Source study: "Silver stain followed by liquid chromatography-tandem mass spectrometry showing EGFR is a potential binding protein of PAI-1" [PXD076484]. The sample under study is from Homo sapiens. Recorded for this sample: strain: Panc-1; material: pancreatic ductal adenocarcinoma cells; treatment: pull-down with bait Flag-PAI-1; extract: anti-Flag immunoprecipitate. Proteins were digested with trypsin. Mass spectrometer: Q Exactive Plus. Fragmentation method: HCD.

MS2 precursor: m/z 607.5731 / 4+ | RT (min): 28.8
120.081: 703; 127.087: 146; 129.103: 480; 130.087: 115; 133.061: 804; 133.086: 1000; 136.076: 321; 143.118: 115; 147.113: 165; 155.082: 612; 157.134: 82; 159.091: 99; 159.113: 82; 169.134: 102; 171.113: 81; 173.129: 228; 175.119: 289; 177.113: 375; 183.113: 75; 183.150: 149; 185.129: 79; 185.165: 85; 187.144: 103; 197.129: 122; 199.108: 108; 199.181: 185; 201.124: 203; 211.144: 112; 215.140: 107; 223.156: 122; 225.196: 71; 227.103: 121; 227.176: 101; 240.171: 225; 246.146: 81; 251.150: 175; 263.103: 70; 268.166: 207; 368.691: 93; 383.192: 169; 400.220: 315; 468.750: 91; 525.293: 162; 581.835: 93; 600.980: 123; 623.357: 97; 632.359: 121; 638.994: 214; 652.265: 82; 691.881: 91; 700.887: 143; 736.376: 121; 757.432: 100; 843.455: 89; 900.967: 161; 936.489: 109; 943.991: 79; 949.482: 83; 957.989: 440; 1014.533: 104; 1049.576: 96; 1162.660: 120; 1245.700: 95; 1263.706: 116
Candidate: HLDRVDSILLTHIGDDNLPGIN
Certainty: 0.99
Modifications: none
Error: +3.3 ppm
Matched intensity: 40%
From protein: Microtubule-associated protein 1B (MAP1B, P46821)
Residues: 300-321
Observed mass: 2426.263 Da
Interpreted peaks: {"y1": 133.061, "a2": 223.156, "y2": 246.146, "b2": 251.150, "int. LPG": 268.166, "b6^2": 368.691, "y4-17": 383.192, "y4": 400.220, "b8^2": 468.750, "b9^2": 525.293, "b10^2": 581.835, "b16^3": 600.980, "b11-18^2": 623.357, "b11^2": 632.359, "b17^3": 638.994, "b12-18^2": 691.881, "b12^2": 700.887, "b6": 736.376, "b13^2": 757.432, "b15^2": 843.455, "b16^2": 900.967, "b8": 936.489, "b17-17^2": 949.482, "b17^2": 957.989, "b18^2": 1014.533, "b9": 1049.576, "b10": 1162.660, "b11-18": 1245.700, "b11": 1263.706}